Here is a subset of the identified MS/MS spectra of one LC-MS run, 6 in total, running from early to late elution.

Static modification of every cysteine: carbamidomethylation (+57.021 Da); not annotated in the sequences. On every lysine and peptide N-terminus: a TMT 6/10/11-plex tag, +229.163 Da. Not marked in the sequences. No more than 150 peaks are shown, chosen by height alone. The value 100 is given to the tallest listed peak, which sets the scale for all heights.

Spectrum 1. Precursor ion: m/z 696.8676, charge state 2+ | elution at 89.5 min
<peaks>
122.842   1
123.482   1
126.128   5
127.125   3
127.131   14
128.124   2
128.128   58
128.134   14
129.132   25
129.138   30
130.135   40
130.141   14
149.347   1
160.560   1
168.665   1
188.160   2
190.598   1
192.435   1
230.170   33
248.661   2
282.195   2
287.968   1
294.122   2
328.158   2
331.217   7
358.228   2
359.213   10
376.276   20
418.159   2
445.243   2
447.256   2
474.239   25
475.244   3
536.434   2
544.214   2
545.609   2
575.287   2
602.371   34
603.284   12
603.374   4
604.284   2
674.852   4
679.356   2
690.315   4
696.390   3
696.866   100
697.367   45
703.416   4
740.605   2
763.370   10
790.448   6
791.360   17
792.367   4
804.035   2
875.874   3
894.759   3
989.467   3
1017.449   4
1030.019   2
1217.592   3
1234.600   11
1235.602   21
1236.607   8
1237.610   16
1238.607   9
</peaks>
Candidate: EDESTPEK 99%
PTMs: only the fixed ones
Matched intensity: 82%
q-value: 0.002
Peptide ends: one end was not made by the enzyme
Fragment assignments: 126.128 = tag reporter, 127.125 = tag reporter, 127.131 = tag reporter, 128.124 = tag reporter, 128.128 = tag reporter, 128.134 = tag reporter, 129.132 = tag reporter, 129.138 = tag reporter, 130.135 = tag reporter, 130.141 = tag reporter, 230.170 = tag ion, 331.217 = a1, 359.213 = b1, 376.276 = y1, 474.239 = b2, 475.244 = b2 13C, 575.287 = a3, 602.371 = y3, 603.284 = b3, 603.374 = y3 13C, 604.284 = b3 13C, 690.315 = b4, 696.866 = parent++, 697.367 = parent++ 13C, 703.416 = y4, 763.370 = a5, 790.448 = y5, 791.360 = b5, 792.367 = b5 13C, 989.467 = a7, 1017.449 = b7

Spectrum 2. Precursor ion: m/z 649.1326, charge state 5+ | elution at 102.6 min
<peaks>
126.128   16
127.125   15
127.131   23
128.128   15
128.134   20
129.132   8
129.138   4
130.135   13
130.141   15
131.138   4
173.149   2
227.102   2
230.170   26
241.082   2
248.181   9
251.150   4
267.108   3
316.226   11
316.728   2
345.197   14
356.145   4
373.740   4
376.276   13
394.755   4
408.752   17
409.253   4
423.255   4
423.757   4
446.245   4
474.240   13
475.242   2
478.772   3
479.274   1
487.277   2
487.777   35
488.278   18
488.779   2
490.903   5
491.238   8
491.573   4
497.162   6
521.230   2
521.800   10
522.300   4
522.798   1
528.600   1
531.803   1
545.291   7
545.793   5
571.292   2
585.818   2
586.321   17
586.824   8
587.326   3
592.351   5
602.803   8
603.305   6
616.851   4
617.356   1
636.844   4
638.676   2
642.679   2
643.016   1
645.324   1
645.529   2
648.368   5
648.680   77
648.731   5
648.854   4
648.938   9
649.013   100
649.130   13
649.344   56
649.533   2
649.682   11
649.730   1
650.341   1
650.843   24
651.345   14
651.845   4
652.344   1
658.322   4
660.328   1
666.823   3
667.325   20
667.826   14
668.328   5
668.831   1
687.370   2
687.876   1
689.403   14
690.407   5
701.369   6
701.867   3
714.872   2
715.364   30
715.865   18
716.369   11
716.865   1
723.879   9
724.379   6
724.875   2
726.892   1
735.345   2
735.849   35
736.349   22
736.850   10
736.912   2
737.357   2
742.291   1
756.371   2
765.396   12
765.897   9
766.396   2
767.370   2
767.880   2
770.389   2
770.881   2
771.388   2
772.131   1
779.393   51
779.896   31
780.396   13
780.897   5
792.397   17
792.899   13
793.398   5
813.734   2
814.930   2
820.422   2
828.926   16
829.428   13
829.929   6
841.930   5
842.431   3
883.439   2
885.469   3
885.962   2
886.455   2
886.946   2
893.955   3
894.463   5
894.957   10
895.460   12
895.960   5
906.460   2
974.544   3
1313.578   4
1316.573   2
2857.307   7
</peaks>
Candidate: DNKPEEEEQVIHEDDERPSEK isolated at M+2 99%
PTMs: only the fixed ones
Matched intensity: 64%
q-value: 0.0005
Fragment assignments: 126.128 = tag reporter, 127.125 = tag reporter, 127.131 = tag reporter, 128.128 = tag reporter, 128.134 = tag reporter, 129.132 = tag reporter, 129.138 = tag reporter, 130.135 = tag reporter, 130.141 = tag reporter, 131.138 = tag reporter, 227.102 = int(PE), 230.170 = tag ion, 251.150 = int(IH), 267.108 = int(HE), 345.197 = b1, 356.145 = int(PEE), 376.276 = y1, 408.752 = b3++, 409.253 = b3++ 13C, 423.255 = y5++, 423.757 = y5++ 13C, 478.772 = y6-H2O++, 479.274 = y6-H2O++ 13C, 487.777 = y6++, 488.278 = y6++ 13C, 488.779 = y6++ 13C2, 490.903 = y10+++, 491.238 = y10+++ 13C, 491.573 = y10+++ 13C2, 497.162 = int(HEDD), 521.800 = b5++, 522.300 = b5++ 13C, 522.798 = b5++ 13C2, 528.600 = y11+++, 545.291 = y7++, 545.793 = y7++ 13C, 586.321 = b6++, 586.824 = b6++ 13C, 587.326 = b6++ 13C2, 592.351 = y3, 602.803 = y8++, 603.305 = y8++ 13C, 645.324 = parent-NH3^5, 645.529 = parent-NH3^5 13C, 648.731 = parent^5, 648.938 = parent^5 13C, 650.843 = b7++, 651.345 = b7++ 13C, 651.845 = b7++ 13C2, 652.344 = b7++ 13C3, 658.322 = y9-H2O++, 667.325 = y9++, 667.826 = y9++ 13C, 668.328 = y9++ 13C2, 668.831 = y9++ 13C3, 689.403 = y4, 690.407 = y4 13C, 715.364 = b8++, 715.865 = b8++ 13C, 716.369 = b8++ 13C2, 716.865 = b8++ 13C3, 735.849 = y10++, 736.349 = y10++ 13C, 736.850 = y10++ 13C2, 737.357 = y10++ 13C3, 742.291 = int(PEEEEQ), 770.389 = b9-H2O++, 770.881 = b9-NH3++, 771.388 = b9-NH3++ 13C, 779.393 = b9++, 779.896 = b9++ 13C, 780.396 = b9++ 13C2, 780.897 = b9++ 13C3, 792.397 = y11++, 792.899 = y11++ 13C, 793.398 = y11++ 13C2, 828.926 = b10++, 829.428 = b10++ 13C, 829.929 = b10++ 13C2, 841.930 = y12++, 842.431 = y12++ 13C, 883.439 = b18+++, 885.469 = b11++, 974.544 = y6

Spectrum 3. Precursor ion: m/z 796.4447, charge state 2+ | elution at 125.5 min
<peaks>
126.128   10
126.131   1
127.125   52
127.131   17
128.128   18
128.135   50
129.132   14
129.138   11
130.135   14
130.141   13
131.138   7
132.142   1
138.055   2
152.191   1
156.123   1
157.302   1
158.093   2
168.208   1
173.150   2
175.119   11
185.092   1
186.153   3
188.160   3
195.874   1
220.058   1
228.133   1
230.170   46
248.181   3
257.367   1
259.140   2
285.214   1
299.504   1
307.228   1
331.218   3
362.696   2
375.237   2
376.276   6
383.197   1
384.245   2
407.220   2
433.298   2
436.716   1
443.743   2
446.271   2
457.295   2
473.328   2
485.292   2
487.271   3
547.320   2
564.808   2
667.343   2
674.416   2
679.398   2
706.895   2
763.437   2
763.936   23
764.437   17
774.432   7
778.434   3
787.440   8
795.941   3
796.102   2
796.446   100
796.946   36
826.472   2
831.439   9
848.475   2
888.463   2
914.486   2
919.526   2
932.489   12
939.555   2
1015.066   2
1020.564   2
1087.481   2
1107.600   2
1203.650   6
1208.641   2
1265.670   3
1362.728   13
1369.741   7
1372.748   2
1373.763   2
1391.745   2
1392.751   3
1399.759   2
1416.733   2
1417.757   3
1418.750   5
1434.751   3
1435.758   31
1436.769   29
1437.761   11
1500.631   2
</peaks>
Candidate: PGTSTSATLTGLTR 99%
PTMs: only the fixed ones
Matched intensity: 66%
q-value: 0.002
Peptide ends: one end was not made by the enzyme
Fragment assignments: 126.128 = tag reporter, 126.131 = tag reporter, 127.125 = tag reporter, 127.131 = tag reporter, 128.128 = tag reporter, 128.135 = tag reporter, 129.132 = tag reporter, 129.138 = tag reporter, 130.135 = tag reporter, 130.141 = tag reporter, 131.138 = tag reporter, 132.142 = tag reporter 13C, 158.093 = y1-NH3, 175.119 = y1, 230.170 = tag ion, 259.140 = y2-NH3, 384.245 = b2, 446.271 = y4, 457.295 = a3, 485.292 = b3, 547.320 = y5, 787.440 = parent-H2O++, 796.446 = parent++, 796.946 = parent++ 13C, 831.439 = b7, 914.486 = b8-H2O, 919.526 = y9, 932.489 = b8, 1020.564 = y10, 1107.600 = y11, 1203.650 = b11, 1208.641 = y12, 1265.670 = y13, 1399.759 = b13-H2O, 1417.757 = b13

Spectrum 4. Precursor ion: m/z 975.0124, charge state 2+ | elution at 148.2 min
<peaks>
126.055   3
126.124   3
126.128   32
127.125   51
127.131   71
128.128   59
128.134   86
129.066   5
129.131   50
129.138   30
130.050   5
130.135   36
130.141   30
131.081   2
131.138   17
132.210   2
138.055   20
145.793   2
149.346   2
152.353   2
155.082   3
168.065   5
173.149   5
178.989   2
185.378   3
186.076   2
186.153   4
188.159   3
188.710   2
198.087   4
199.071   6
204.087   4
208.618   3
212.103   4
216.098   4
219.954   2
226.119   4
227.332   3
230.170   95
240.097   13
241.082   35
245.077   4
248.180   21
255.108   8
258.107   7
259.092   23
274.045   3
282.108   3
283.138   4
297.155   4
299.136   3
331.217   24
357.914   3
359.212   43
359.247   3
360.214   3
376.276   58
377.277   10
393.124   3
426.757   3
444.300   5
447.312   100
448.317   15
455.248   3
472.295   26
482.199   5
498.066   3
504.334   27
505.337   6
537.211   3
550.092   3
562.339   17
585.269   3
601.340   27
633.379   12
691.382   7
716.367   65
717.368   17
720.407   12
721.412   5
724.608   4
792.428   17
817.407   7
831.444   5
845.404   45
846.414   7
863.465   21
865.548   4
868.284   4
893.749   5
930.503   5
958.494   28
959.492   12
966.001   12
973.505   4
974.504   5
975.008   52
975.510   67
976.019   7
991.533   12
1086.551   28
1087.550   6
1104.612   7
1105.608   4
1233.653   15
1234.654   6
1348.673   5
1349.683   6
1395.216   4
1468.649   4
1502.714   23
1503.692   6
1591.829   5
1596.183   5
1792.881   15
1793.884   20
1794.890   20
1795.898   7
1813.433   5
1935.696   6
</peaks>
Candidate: ELEDELQATEDAK 99%
PTMs: only the fixed ones
Matched intensity: 75%
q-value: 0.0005
Peptide ends: one end was not made by the enzyme
Fragment assignments: 126.124 = tag reporter, 126.128 = tag reporter, 127.125 = tag reporter, 127.131 = tag reporter, 128.128 = tag reporter, 128.134 = tag reporter, 129.131 = tag reporter, 129.138 = tag reporter, 130.135 = tag reporter, 130.141 = tag reporter, 131.138 = tag reporter, 230.170 = tag ion, 245.077 = int(ED), 331.217 = a1, 359.212 = b1, 359.247 = y1-NH3, 360.214 = b1 13C, 376.276 = y1, 377.277 = y1 13C, 444.300 = a2, 447.312 = y2, 448.317 = y2 13C, 472.295 = b2, 562.339 = y3, 601.340 = b3, 691.382 = y4, 716.367 = b4, 717.368 = b4 13C, 792.428 = y5, 845.404 = b5, 846.414 = b5 13C, 863.465 = y6, 930.503 = a6, 958.494 = b6, 959.492 = b6 13C, 966.001 = parent-H2O++, 975.008 = parent++, 975.510 = parent++ 13C, 976.019 = parent++ 13C2, 991.533 = y7, 1086.551 = b7, 1087.550 = b7 13C, 1104.612 = y8, 1105.608 = y8 13C, 1233.653 = y9, 1234.654 = y9 13C, 1348.673 = y10, 1349.683 = y10 13C, 1502.714 = b11

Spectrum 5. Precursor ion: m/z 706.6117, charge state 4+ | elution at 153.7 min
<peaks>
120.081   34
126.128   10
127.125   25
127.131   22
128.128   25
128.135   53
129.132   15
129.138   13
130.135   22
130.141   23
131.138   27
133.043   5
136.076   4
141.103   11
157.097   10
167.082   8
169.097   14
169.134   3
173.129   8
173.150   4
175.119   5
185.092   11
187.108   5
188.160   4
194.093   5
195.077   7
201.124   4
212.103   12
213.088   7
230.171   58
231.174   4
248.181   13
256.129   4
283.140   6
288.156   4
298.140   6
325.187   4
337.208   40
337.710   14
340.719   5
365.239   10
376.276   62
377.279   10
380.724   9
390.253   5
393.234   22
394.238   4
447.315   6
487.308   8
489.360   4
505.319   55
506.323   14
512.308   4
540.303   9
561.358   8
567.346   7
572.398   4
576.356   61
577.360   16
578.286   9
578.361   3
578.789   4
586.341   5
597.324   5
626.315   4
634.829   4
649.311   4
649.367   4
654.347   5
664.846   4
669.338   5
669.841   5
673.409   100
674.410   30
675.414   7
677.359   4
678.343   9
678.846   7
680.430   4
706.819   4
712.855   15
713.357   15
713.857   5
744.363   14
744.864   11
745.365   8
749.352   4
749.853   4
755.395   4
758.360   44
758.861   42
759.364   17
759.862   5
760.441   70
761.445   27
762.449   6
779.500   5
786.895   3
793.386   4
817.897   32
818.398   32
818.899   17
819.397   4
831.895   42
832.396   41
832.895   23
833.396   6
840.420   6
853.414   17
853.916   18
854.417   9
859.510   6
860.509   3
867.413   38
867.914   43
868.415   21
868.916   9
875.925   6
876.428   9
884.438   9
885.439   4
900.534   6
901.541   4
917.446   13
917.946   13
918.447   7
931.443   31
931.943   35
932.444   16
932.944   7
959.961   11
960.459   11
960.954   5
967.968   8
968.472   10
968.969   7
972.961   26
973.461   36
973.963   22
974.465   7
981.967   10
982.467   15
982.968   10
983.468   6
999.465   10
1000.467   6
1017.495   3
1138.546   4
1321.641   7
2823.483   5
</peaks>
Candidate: YFGGTEDRLSCFAQTVSPAEK isolated at M+2 99%
PTMs: only the fixed ones
Matched intensity: 78%
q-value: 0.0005
Fragment assignments: 120.081 = imm(F), 126.128 = tag reporter, 127.125 = tag reporter, 127.131 = tag reporter, 128.128 = tag reporter, 128.135 = tag reporter, 129.132 = tag reporter, 129.138 = tag reporter, 130.135 = tag reporter, 130.141 = tag reporter, 131.138 = tag reporter, 133.043 = imm(C(cam)), 136.076 = imm(Y), 141.103 = int(PA-CO), 157.097 = int(SP-CO), 167.082 = int(SP-H2O), 169.097 = int(PA), 173.129 = int(LS-CO), 185.092 = int(SP), 187.108 = int(VS), 201.124 = int(LS), 230.171 = tag ion, 231.174 = tag ion 13C, 256.129 = int(SPA), 288.156 = int(TVS), 298.140 = int(PAE), 337.208 = y4++, 337.710 = y4++ 13C, 365.239 = a1, 376.276 = y1, 377.279 = y1 13C, 380.724 = y5++, 393.234 = b1, 394.238 = b1 13C, 487.308 = y2-H2O, 505.319 = y2, 506.323 = y2 13C, 512.308 = a2, 540.303 = b2, 576.356 = y3, 577.360 = y3 13C, 578.286 = b8++, 578.361 = y3 13C2, 578.789 = b8++ 13C, 597.324 = b3, 626.315 = b9-NH3++, 634.829 = b9++, 654.347 = b4, 669.338 = b10-H2O++, 669.841 = b10-H2O++ 13C, 673.409 = y4, 674.410 = y4 13C, 675.414 = y4 13C2, 678.343 = b10++, 678.846 = b10++ 13C, 749.352 = b11-H2O++, 749.853 = b11-NH3++, 755.395 = b5, 758.360 = b11++, 758.861 = b11++ 13C, 759.364 = b11++ 13C2, 759.862 = b11++ 13C3, 760.441 = y5, 761.445 = y5 13C, 762.449 = y5 13C2, 831.895 = b12++, 832.396 = b12++ 13C, 832.895 = b12++ 13C2, 833.396 = b12++ 13C3, 859.510 = y6, 860.509 = y6 13C, 867.413 = b13++, 867.914 = b13++ 13C, 868.415 = b13++ 13C2, 868.916 = b13++ 13C3, 884.438 = b6, 885.439 = b6 13C, 931.443 = b14++, 931.943 = b14++ 13C, 932.444 = b14++ 13C2, 932.944 = b14++ 13C3, 972.961 = b15-H2O++, 973.461 = b15-NH3++, 973.963 = b15-NH3++ 13C, 974.465 = b15-NH3++ 13C2, 981.967 = b15++, 982.467 = b15++ 13C, 982.968 = b15++ 13C2, 983.468 = b15++ 13C3, 999.465 = b7, 1000.467 = b7 13C, 1138.546 = b8-NH3

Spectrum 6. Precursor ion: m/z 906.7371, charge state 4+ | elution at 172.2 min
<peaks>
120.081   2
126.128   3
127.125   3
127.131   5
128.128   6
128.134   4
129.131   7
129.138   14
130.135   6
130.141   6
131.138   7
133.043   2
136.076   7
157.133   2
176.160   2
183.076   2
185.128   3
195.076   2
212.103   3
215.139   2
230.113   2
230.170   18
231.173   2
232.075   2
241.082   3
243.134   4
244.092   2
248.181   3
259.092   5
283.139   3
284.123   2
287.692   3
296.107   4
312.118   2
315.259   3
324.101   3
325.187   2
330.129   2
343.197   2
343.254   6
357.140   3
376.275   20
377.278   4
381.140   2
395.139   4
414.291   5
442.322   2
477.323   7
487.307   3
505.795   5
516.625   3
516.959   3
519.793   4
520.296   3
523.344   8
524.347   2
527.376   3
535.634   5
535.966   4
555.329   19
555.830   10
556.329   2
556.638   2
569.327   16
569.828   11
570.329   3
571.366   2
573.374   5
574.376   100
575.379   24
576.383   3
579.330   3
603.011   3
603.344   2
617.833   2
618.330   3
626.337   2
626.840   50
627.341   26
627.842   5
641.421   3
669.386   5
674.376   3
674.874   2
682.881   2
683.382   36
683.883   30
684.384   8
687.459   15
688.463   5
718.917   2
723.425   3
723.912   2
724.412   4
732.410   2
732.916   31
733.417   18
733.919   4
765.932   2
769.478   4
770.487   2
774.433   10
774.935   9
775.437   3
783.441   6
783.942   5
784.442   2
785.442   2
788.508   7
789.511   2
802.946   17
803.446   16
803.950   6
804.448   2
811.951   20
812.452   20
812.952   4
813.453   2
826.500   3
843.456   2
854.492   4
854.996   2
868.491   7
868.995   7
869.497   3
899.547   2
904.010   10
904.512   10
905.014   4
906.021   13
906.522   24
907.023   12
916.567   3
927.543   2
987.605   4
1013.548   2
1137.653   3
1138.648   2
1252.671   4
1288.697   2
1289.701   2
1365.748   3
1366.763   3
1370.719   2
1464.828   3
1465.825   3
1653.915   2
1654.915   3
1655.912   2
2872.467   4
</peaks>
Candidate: LAINQGM[+15.9949]EVDLVTGLAIEEACYAQTIPTK isolated at M+1 90%
PTMs: oxidation on M7
Matched intensity: 35%
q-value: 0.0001
Fragment assignments: 126.128 = tag reporter, 127.125 = tag reporter, 127.131 = tag reporter, 128.128 = tag reporter, 128.134 = tag reporter, 129.131 = tag reporter, 129.138 = tag reporter, 130.135 = tag reporter, 130.141 = tag reporter, 131.138 = tag reporter, 133.043 = imm(C(cam)), 136.076 = imm(Y), 230.170 = tag ion, 231.173 = tag ion 13C, 287.692 = y3++, 312.118 = int(EEA-H2O), 315.259 = a1, 325.187 = int(QTI-H2O), 330.129 = int(EEA), 343.197 = int(QTI), 343.254 = b1, 376.275 = y1, 377.278 = y1 13C, 395.139 = int(ACY), 414.291 = b2, 477.323 = y2, 527.376 = b3, 574.376 = y3, 575.379 = y3 13C, 576.383 = y3 13C2, 641.421 = b4, 687.459 = y4, 688.463 = y4 13C, 769.478 = b5, 770.487 = b5 13C, 788.508 = y5, 789.511 = y5 13C, 826.500 = b6, 899.547 = y6-NH3, 916.567 = y6, 987.605 = y7, 1137.653 = b9-CH4SO, 1138.648 = b9-CH4SO 13C, 1252.671 = y21-NH3++, 1464.828 = b12-CH4SO, 1465.825 = b12-CH4SO 13C, 2872.467 = b25-CH4SO

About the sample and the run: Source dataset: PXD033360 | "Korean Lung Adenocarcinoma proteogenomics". Taxon: Homo sapiens. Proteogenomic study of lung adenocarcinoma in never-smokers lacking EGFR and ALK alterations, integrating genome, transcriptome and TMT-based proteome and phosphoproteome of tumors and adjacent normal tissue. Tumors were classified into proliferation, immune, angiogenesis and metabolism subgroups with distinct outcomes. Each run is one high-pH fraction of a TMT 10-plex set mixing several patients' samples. Recorded for this sample: material: lung tissue; clinical group: never-smoker lung adenocarcinoma without EGFR or ALK alteration; extract: tryptic peptides, high-pH reversed-phase fraction, global proteome; fraction: 22. Digest: trypsin. Instrument and fragmentation method: Q Exactive, HCD.